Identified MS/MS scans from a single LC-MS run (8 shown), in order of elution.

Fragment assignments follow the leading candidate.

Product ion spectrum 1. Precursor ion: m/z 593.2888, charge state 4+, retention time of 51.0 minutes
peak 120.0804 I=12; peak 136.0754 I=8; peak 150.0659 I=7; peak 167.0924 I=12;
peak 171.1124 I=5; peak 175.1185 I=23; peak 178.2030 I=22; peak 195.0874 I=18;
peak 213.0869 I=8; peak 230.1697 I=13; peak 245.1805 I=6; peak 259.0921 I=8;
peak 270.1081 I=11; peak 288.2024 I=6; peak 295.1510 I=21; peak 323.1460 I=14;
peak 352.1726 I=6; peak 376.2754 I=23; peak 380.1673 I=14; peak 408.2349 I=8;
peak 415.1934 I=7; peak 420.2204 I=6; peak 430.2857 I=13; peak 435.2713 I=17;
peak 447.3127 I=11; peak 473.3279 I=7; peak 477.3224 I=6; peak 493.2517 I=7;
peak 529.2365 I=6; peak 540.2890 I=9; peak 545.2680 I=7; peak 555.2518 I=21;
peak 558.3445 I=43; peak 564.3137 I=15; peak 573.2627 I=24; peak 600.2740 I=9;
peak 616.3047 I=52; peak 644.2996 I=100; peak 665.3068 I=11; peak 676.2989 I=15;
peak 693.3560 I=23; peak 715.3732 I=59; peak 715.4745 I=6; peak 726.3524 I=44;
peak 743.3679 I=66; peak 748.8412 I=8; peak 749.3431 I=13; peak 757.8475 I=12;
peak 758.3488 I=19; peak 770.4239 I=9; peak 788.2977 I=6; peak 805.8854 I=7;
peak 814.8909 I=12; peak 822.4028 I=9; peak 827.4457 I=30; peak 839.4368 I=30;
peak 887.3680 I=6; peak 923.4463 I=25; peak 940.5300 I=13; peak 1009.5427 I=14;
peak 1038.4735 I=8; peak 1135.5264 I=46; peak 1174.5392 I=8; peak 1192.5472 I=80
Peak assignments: 175.1185 (y1 +R), 288.2024 (y2 +L), 435.2713 (y3 +F), 564.3137 (y4 +E), 693.3560 (y5 +E), 822.4028 (y6 +E), 923.4463 (y7 +T), 1038.4735 (y8 +D), 1135.5264 (y9 +P), 1192.5472 (y10 +G), 665.3068 (y11++ +H), 757.8475 (y14++ +GAG), 415.1934 (b3 +REE), 573.2627 (b5 +GT), 644.2996 (b6 +A), 743.3679 (b7 +V), 1174.5392 (y10-H2O), 748.8412 (y14-H2O++), 555.2518 (b5-H2O), 420.2204 (b8-NH3++), 545.2680 (a5), 616.3047 (a6), 715.3732 (a7), 167.0924 (internal GH-CO), 171.1124 (internal AV), 195.0874 (internal GH), 213.0869 (internal PD), 259.0921 (internal EE), 270.1081 (internal GPD), 323.1460 (internal GAGH), 120.0804 (imm(F)), 749.3431 (y14-H2O++ isotope), 758.3488 (y14++ isotope)
Candidate peptides:
1. REEGTAVLGAGHGPDTEEEFLR	99%

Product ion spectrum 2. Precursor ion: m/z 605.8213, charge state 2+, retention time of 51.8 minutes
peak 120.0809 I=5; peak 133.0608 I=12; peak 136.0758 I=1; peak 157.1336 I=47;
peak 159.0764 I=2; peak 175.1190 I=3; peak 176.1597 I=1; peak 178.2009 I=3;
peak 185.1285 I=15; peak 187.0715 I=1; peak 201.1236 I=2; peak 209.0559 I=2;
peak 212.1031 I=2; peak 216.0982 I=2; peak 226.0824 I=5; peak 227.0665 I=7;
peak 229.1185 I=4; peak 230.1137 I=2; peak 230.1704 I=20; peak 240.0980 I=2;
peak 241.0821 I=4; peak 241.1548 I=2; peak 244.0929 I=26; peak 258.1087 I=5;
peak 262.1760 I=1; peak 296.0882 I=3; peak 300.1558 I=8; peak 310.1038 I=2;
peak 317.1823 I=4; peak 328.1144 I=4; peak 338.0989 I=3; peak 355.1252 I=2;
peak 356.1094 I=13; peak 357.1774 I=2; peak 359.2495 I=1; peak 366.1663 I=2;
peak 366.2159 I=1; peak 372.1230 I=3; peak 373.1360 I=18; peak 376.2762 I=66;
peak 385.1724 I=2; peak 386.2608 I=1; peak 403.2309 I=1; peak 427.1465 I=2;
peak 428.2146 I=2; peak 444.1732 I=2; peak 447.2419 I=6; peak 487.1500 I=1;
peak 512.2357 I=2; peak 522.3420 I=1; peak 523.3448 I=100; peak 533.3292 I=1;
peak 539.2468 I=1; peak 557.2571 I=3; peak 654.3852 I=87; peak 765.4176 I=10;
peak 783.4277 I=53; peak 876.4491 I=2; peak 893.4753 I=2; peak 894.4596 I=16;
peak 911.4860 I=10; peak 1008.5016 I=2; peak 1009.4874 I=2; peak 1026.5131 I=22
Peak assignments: 376.2762 (y1 +K(tmt)), 523.3448 (y2 +F), 654.3852 (y3 +M), 783.4277 (y4 +E), 911.4860 (y5 +Q), 1026.5131 (y6 +D), 185.1285 (b2 +AI), 300.1558 (b3 +D), 428.2146 (b4 +Q), 557.2571 (b5 +E), 359.2495 (y1-NH3), 765.4176 (y4-H2O), 893.4753 (y5-H2O), 894.4596 (y5-NH3), 447.2419 (y5-H2O++), 1008.5016 (y6-H2O), 1009.4874 (y6-NH3), 539.2468 (b5-H2O), 157.1336 (a2), 201.1236 (internal ID-CO), 216.0982 (internal DQ-CO), 229.1185 (internal ID), 230.1137 (internal QE-CO), 240.0980 (internal QE-H2O), 244.0929 (internal DQ), 258.1087 (internal QE), 355.1252 (internal DQE-H2O), 357.1774 (internal IDQ), 373.1360 (internal DQE), 120.0809 (imm(F)), 230.1704 (intact tag)
Candidate peptides:
1. AIDQEMFK(tmt)	99%

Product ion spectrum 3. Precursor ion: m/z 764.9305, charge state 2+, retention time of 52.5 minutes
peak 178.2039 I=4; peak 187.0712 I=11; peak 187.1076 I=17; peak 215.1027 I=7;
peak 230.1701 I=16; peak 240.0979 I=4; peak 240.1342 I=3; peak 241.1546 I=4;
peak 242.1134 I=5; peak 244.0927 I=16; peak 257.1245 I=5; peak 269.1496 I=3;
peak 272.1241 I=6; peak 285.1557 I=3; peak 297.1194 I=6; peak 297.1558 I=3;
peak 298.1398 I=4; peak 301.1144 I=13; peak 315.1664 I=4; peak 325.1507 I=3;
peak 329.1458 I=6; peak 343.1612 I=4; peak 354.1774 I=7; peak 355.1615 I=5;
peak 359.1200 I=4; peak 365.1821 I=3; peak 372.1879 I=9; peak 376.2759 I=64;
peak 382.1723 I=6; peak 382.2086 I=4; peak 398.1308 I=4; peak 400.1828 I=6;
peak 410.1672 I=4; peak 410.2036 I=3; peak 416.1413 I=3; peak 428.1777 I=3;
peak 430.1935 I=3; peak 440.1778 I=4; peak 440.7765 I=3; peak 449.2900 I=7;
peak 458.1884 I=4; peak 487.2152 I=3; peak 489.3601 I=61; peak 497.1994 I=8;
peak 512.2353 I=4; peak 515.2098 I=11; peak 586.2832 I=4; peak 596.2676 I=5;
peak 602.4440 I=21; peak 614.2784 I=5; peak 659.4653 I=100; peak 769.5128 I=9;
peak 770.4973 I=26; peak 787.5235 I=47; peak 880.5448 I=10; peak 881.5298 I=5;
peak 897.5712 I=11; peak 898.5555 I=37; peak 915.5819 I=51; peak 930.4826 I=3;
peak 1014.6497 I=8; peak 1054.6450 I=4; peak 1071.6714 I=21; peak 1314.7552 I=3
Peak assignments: 376.2759 (y1 +K(tmt)), 489.3601 (y2 +L), 602.4440 (y3 +L), 659.4653 (y4 +G), 787.5235 (y5 +Q), 915.5819 (y6 +Q), 1014.6497 (y7 +V), 1071.6714 (y8 +G), 1314.7552 (y11 +GGE), 215.1027 (b2 +DV), 272.1241 (b3 +G), 329.1458 (b4 +G), 458.1884 (b5 +E), 515.2098 (b6 +G), 614.2784 (b7 +V), 770.4973 (y5-NH3), 898.5555 (y6-NH3), 1054.6450 (y8-NH3), 440.1778 (b5-H2O), 497.1994 (b6-H2O), 596.2676 (b7-H2O), 187.1076 (a2), 430.1935 (a5), 487.2152 (a6), 586.2832 (a7), 187.0712 (internal GE), 244.0927 (internal GGE), 257.1245 (internal QQ), 285.1557 (internal GVQ), 301.1144 (internal GGEG), 343.1612 (internal VGGE), 230.1701 (intact tag)
Candidate peptides:
1. DVGGEGVQQGLLK(tmt)	99%

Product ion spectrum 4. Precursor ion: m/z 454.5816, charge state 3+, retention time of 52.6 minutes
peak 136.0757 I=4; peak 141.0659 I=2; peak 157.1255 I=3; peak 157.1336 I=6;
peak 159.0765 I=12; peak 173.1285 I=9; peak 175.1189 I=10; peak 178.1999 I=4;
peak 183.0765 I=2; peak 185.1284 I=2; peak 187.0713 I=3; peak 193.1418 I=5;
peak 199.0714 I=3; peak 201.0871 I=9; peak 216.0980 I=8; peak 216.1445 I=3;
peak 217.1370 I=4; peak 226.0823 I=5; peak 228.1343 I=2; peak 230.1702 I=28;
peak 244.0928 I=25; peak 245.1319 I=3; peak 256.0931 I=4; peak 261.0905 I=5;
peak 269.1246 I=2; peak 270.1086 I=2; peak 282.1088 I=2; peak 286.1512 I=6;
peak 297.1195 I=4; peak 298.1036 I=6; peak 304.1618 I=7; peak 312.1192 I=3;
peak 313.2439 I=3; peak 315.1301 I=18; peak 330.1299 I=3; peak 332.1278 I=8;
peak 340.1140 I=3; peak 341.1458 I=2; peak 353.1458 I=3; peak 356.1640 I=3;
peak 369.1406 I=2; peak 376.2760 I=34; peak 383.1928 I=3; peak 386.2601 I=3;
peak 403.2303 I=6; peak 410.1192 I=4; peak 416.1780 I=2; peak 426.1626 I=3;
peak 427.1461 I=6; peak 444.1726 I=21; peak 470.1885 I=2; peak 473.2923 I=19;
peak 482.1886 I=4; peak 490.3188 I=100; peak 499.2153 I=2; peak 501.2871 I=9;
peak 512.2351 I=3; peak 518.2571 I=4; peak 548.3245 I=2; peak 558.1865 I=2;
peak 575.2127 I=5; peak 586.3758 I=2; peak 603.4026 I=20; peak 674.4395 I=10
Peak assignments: 376.2760 (y1 +K(tmt)), 490.3188 (y2 +N), 603.4026 (y3 +I), 674.4395 (y4 +A), 244.0928 (b2 +NE), 315.1301 (b3 +A), 444.1726 (b4 +E), 575.2127 (b5 +M), 473.2923 (y2-NH3), 586.3758 (y3-NH3), 226.0823 (b2-H2O), 297.1195 (b3-H2O), 298.1036 (b3-NH3), 426.1626 (b4-H2O), 427.1461 (b4-NH3), 558.1865 (b5-NH3), 216.0980 (a2), 416.1780 (a4), 157.1336 (internal LA-CO), 183.0765 (internal EA-H2O), 185.1284 (internal LA), 201.0871 (internal EA), 217.1370 (internal ML-CO), 228.1343 (internal IN), 245.1319 (internal ML), 261.0905 (internal EM), 312.1192 (internal EAE-H2O), 330.1299 (internal EAE), 332.1278 (internal AEM), 230.1702 (intact tag)
Candidate peptides:
1. NEAEMLAINK(tmt)	99%

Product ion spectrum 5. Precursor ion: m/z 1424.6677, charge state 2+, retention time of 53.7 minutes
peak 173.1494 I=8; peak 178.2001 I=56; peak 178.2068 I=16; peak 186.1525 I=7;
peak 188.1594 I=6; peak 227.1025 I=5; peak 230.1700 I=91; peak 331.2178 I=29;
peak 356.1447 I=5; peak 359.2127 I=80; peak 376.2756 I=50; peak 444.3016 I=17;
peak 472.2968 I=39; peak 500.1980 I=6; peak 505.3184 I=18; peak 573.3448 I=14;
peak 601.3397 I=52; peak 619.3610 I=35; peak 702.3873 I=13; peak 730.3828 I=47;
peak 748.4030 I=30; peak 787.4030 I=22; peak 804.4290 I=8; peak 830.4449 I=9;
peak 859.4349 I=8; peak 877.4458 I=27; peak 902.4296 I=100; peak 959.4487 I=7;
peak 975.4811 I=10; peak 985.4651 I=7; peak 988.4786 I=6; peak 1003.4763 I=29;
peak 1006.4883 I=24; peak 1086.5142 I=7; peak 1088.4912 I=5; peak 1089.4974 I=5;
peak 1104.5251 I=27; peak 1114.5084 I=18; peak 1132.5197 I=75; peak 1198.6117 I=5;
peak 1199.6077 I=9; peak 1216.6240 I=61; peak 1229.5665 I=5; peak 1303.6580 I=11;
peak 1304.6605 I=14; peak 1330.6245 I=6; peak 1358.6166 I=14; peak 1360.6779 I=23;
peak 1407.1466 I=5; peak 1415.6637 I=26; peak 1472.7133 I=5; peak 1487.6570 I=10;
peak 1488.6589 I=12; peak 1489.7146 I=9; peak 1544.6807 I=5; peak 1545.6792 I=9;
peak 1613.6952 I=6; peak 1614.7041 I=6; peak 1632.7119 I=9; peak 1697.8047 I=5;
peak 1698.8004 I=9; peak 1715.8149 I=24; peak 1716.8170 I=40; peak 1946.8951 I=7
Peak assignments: 376.2756 (y1 +K(tmt)), 505.3184 (y2 +E), 619.3610 (y3 +N), 748.4030 (y4 +E), 877.4458 (y5 +E), 1006.4883 (y6 +E), 1216.6240 (y8 +PL), 1303.6580 (y9 +S), 1360.6779 (y10 +G), 1489.7146 (y11 +E), 1715.8149 (y13 +PE), 359.2127 (b1 +(tmt)-E), 472.2968 (b2 +I), 601.3397 (b3 +E), 730.3828 (b4 +E), 787.4030 (b5 +G), 902.4296 (b6 +D), 1003.4763 (b7 +T), 1132.5197 (b8 +E), 1229.5665 (b9 +P), 1358.6166 (b10 +E), 1487.6570 (b11 +E), 1544.6807 (b12 +G), 859.4349 (y5-H2O), 988.4786 (y6-H2O), 1198.6117 (y8-H2O), 1199.6077 (y8-NH3), 1697.8047 (y13-H2O), 1698.8004 (y13-NH3), 985.4651 (b7-H2O), 1114.5084 (b8-H2O), 1613.6952 (b13-H2O), 331.2178 (a1), 444.3016 (a2), 573.3448 (a3), 702.3873 (a4), 975.4811 (a7), 1104.5251 (a8), 1330.6245 (a10), 1415.6637 (parent-NH3++), 227.1025 (internal EP), 356.1447 (internal EPE), 500.1980 (internal PEEGS), 230.1700 (intact tag), 1304.6605 (y9 isotope), 1488.6589 (b11 isotope), 1545.6792 (b12 isotope), 1614.7041 (b13-H2O isotope), 1716.8170 (y13 isotope)
Candidate peptides:
1. (tmt)-EIEEGDTEPEEGSPLEEENEK(tmt) picked at isotope +1	99%

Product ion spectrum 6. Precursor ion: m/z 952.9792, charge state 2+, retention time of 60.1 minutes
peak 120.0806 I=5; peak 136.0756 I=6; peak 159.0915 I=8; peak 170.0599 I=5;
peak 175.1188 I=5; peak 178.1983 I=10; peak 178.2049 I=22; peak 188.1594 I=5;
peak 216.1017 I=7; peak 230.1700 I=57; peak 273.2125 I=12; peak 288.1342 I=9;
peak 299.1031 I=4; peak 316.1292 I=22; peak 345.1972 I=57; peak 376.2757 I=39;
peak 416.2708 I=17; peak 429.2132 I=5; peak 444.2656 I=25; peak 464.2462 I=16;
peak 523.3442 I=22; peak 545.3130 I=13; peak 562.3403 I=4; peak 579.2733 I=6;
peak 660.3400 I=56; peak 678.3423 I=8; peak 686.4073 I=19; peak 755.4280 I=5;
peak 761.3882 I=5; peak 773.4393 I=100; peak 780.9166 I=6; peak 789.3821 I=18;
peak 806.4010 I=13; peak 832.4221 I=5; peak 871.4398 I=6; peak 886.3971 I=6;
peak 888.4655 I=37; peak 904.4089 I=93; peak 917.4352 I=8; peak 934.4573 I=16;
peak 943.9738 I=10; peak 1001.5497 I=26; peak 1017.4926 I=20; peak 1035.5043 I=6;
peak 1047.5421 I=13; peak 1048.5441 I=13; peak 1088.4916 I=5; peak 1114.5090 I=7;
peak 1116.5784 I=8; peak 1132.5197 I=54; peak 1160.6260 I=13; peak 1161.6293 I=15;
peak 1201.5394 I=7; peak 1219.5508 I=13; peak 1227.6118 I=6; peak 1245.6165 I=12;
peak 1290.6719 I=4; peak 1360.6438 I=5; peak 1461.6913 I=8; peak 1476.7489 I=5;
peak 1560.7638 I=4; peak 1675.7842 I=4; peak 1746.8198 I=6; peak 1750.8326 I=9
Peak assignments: 376.2757 (y1 +K(tmt)), 523.3442 (y2 +F), 686.4073 (y3 +Y), 773.4393 (y4 +S), 888.4655 (y5 +N(deam)), 1001.5497 (y6 +L), 1116.5784 (y7 +D), 1245.6165 (y8 +E), 1360.6438 (y9 +D), 1461.6913 (y10 +T), 1560.7638 (y11 +V), 345.1972 (b1 +(tmt)-D), 444.2656 (b2 +V), 545.3130 (b3 +T), 660.3400 (b4 +D), 789.3821 (b5 +E), 904.4089 (b6 +D), 1017.4926 (b7 +L), 1132.5197 (b8 +N(deam)), 1219.5508 (b9 +S), 755.4280 (y4-H2O), 871.4398 (y5-NH3), 1227.6118 (y8-H2O), 886.3971 (b6-H2O), 1114.5090 (b8-H2O), 1201.5394 (b9-H2O), 416.2708 (a2), 761.3882 (a5), 943.9738 (parent-H2O++), 120.0806 (imm(F)), 136.0756 (imm(Y)), 230.1700 (intact tag)
Candidate peptides:
1. (tmt)-DVTDEDLN(deam)SYFK(tmt)	99%

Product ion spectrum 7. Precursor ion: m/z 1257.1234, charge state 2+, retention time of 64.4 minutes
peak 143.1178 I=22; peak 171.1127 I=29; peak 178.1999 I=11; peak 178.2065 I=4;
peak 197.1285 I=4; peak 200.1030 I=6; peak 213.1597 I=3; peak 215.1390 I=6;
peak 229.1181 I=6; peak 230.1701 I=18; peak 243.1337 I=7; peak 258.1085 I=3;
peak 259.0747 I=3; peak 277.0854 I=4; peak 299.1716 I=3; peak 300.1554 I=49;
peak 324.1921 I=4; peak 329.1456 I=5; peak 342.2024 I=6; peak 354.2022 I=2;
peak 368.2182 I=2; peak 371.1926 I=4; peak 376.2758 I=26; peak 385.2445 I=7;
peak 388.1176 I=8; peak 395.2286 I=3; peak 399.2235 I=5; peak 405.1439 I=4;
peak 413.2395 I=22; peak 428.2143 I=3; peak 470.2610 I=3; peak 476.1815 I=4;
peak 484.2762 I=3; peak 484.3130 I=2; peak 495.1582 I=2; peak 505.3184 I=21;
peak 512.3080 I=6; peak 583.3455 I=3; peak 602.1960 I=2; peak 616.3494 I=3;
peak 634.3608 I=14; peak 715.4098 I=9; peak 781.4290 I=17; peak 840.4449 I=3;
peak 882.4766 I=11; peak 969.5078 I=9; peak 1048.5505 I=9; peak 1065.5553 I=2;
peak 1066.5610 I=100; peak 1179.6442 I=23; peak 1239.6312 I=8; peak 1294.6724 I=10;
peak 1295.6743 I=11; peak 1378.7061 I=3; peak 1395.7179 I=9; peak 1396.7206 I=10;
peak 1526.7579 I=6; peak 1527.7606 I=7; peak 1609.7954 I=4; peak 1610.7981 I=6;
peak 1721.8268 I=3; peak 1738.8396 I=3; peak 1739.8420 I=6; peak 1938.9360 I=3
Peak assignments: 376.2758 (y1 +K(tmt)), 505.3184 (y2 +E), 634.3608 (y3 +E), 781.4290 (y4 +F), 882.4766 (y5 +T), 969.5078 (y6 +S), 1066.5610 (y7 +P), 1179.6442 (y8 +L), 1294.6724 (y9 +D), 1395.7179 (y10 +T), 1526.7579 (y11 +M), 171.1127 (b2 +AV), 300.1554 (b3 +E), 413.2395 (b4 +I), 512.3080 (b5 +V), 583.3455 (b6 +A), 840.4449 (b8 +QE), 616.3494 (y3-H2O), 1048.5505 (y7-H2O), 1609.7954 (y12-CH4SO), 1738.8396 (y13-CH4SO), 395.2286 (b4-H2O), 143.1178 (a2), 385.2445 (a4), 484.3130 (a5), 200.1030 (internal AQ), 213.1597 (internal IV), 215.1390 (internal EI-CO), 229.1181 (internal VE), 243.1337 (internal EI), 258.1085 (internal QE), 259.0747 (internal EM(ox)-H2O), 277.0854 (internal EM(ox)), 299.1716 (internal VAQ), 324.1921 (internal VEI-H2O), 329.1456 (internal AQE), 342.2024 (internal VEI), 399.2235 (internal LPST), 405.1439 (internal QEM(ox)), 428.2143 (internal VAQE), 476.1815 (internal AQEM(ox)), 495.1582 (internal M(ox)MTD), 230.1701 (intact tag), 1295.6743 (y9 isotope), 1396.7206 (y10 isotope), 1527.7606 (y11 isotope), 1610.7981 (y12-CH4SO isotope), 1739.8420 (y13-CH4SO isotope)
Candidate peptides:
1. AVEIVAQEM(ox)MTDLPSTFEEK(tmt)	95%

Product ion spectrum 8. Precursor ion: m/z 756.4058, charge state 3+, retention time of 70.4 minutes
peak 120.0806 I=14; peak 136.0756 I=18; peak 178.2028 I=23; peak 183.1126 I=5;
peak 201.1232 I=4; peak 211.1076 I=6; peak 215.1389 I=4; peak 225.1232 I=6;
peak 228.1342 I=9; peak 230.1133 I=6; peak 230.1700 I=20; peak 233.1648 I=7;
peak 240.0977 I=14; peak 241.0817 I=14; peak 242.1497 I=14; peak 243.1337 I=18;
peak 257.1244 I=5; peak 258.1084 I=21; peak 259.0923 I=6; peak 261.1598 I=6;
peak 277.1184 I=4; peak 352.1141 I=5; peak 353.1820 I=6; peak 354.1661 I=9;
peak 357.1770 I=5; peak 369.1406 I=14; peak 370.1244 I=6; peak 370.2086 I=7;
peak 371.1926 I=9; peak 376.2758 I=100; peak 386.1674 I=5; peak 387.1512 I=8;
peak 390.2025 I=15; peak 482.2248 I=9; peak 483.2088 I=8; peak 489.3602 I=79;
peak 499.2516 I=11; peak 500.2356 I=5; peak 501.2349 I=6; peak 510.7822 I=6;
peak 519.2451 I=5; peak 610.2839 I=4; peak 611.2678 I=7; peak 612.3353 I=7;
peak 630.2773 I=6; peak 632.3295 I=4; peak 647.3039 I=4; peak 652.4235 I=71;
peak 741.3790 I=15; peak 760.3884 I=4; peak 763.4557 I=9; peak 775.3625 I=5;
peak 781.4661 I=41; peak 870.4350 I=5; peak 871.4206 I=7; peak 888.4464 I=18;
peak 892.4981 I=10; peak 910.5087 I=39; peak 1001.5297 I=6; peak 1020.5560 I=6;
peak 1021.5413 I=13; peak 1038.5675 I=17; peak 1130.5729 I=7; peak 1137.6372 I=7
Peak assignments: 376.2758 (y1 +K(tmt)), 489.3602 (y2 +I), 652.4235 (y3 +Y), 781.4661 (y4 +E), 910.5087 (y5 +E), 1038.5675 (y6 +Q), 1137.6372 (y7 +V), 242.1497 (b2 +LQ), 370.2086 (b3 +Q), 499.2516 (b4 +E), 612.3353 (b5 +L), 741.3790 (b6 +E), 888.4464 (b7 +F), 1001.5297 (b8 +L), 1130.5729 (b9 +E), 763.4557 (y4-H2O), 892.4981 (y5-H2O), 1020.5560 (y6-H2O), 1021.5413 (y6-NH3), 510.7822 (y6-H2O++), 225.1232 (b2-NH3), 353.1820 (b3-NH3), 482.2248 (b4-NH3), 870.4350 (b7-H2O), 871.4206 (b7-NH3), 215.1389 (internal EL-CO), 228.1342 (internal VQ), 230.1133 (internal QE-CO), 233.1648 (internal FL-CO), 240.0977 (internal QE-H2O), 241.0817 (internal EE-H2O), 243.1337 (internal EL), 257.1244 (internal QQ), 258.1084 (internal QE), 259.0923 (internal EE), 261.1598 (internal FL), 277.1184 (internal EF), 357.1770 (internal EVQ), 369.1406 (internal QEE-H2O), 371.1926 (internal QEL), 386.1674 (internal QQE), 387.1512 (internal QEE), 390.2025 (internal LEF), 500.2356 (internal QELE), 519.2451 (internal ELEF), 120.0806 (imm(F)), 136.0756 (imm(Y)), 230.1700 (intact tag)
Candidate peptides:
1. LQQELEFLEVQEEYIK(tmt)	99%

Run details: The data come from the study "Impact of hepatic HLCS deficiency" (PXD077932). The sample derives from Mus musculus. Experimental condition: run type: fraction series; material: liver; genotype: Hlcs floxed; time: 24 h fasted; tmt mix: eGFP-injected control and iCre-injected Hlcs liver knockout; fraction: 21. The digestion used trypsin. Fragmentation by HCD; spectra measured on Orbitrap Fusion Lumos.